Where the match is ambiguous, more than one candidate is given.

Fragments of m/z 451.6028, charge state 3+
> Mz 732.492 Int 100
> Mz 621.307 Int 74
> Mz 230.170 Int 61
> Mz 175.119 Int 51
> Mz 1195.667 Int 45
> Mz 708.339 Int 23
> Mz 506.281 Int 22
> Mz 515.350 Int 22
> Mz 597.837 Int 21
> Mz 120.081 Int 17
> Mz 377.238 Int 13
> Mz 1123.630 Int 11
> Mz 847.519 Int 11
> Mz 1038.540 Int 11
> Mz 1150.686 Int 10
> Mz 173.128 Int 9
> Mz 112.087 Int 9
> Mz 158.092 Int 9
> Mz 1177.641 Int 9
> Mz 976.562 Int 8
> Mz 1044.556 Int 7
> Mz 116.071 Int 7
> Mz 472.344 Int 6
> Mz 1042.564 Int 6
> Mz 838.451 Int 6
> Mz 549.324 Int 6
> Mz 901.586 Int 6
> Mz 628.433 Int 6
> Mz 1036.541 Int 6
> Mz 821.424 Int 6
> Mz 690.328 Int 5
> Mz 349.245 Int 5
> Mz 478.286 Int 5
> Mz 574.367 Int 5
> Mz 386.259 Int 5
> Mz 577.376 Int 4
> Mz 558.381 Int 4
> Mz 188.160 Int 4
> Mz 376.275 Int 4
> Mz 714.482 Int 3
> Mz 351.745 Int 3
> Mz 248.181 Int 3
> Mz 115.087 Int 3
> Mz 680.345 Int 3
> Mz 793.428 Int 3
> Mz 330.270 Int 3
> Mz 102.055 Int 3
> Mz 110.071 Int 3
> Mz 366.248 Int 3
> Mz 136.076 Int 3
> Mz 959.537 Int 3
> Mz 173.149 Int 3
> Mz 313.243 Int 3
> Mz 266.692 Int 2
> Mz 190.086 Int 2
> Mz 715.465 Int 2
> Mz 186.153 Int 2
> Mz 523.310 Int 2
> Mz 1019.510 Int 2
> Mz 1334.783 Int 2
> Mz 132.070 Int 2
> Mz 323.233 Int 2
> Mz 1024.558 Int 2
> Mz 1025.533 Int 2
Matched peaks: 175.12 -> y1; 266.69 -> y2++; 323.23 -> y3++; 732.49 -> y4; 847.52 -> y5; 976.56 -> y6; 377.24 -> b1; 506.28 -> b2; 621.31 -> b3; 708.34 -> b4; 821.42 -> b5; 158.09 -> y1-NH3; 515.35 -> y2-NH3; 628.43 -> y3-NH3; 714.48 -> y4-H2O; 715.47 -> y4-NH3; 959.54 -> y6-NH3; 690.33 -> b4-H2O; 349.25 -> a1; 478.29 -> a2; 680.35 -> a4; 793.43 -> a5; 558.38 -> internal SLK[TMT6plex]; 102.06 -> imm E; 112.09 -> imm R-NH3; 120.08 -> imm F; 230.17 -> cleaved tag
Putative IDs: {"[TMT6plex]-FEDSLK[TMT6plex]R": "very high"}
Chemical formula: C55[13C]8H103N13[15N]2O17 | Calculated monoisotopic mass: 1351.7865 Da | Error: +0.0 ppm | Backbone bonds with an ion: 6 of 6 | Protein match: Argininosuccinate lyase (argH, P63582) | Position in protein: 184-190 | Taxon: Staphylococcus aureus | Observed mass: 1351.787 Da

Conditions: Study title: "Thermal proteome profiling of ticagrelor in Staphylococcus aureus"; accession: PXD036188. Origin (species): Staphylococcus aureus. Two-dimensional thermal proteome profiling (temperature and ticagrelor concentration) was used to find proteins whose stability or abundance changes when Staphylococcus aureus lysate or live cells are exposed to the antiplatelet drug ticagrelor. This was part of a study of drug combinations in Gram-positive bacteria, where ticagrelor synergised with cationic antibiotics. Sample conditions: tmt mix: ticagrelor doses and temperatures (2D thermal proteome profiling). Cleavage enzyme: trypsin. Source instrument: Q Exactive.